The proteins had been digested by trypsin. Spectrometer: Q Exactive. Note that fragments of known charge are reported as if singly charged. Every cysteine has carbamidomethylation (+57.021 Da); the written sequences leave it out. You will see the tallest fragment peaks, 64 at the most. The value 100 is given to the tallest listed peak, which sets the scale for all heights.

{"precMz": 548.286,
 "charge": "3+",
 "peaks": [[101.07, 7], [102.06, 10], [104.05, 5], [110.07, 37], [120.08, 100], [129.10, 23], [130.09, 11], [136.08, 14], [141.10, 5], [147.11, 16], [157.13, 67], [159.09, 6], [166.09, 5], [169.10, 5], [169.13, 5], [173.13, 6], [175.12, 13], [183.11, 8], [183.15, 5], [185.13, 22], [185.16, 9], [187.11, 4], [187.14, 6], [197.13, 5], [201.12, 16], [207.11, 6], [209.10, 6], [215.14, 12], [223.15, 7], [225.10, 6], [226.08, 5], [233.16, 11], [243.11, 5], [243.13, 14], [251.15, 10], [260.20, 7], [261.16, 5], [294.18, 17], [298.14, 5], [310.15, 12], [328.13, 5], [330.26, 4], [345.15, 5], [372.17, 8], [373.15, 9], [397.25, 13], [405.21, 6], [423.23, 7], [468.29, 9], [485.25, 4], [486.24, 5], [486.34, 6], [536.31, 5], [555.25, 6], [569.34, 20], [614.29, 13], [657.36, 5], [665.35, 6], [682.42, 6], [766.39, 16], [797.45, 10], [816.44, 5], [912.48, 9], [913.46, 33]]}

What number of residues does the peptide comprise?
14 amino acid residues.

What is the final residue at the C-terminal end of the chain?
K, lysine.

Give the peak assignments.
* 147.11 = y1 +K
* 260.20 = y2 +I
* 397.25 = y3 +H
* 468.29 = y4 +A
* 569.34 = y5 +T
* 682.42 = y6 +L
* 797.45 = y7 +D
* 912.48 = y8 +D
* 243.11 = b2 +QN
* 129.10 = y1-H2O
* 130.09 = y1-NH3
* 225.10 = b2-H2O
* 226.08 = b2-NH3
* 372.17 = b3-H2O
* 373.15 = b3-NH3
* 485.25 = b4-H2O
* 614.29 = b5-H2O
* 101.07 = a1
* 310.15 = int. TAH
* 423.23 = int. LTAH
* 102.06 = imm. E
* 110.07 = imm. H
* 120.08 = imm. F

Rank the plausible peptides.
{"QNFLEVDDLTAHIK": 0.99}

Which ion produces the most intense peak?
What appears at m/z 120.08 is imm. F, namely the immonium ion of phenylalanine.

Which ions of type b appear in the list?
b2.

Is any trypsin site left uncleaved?
No missed cleavages.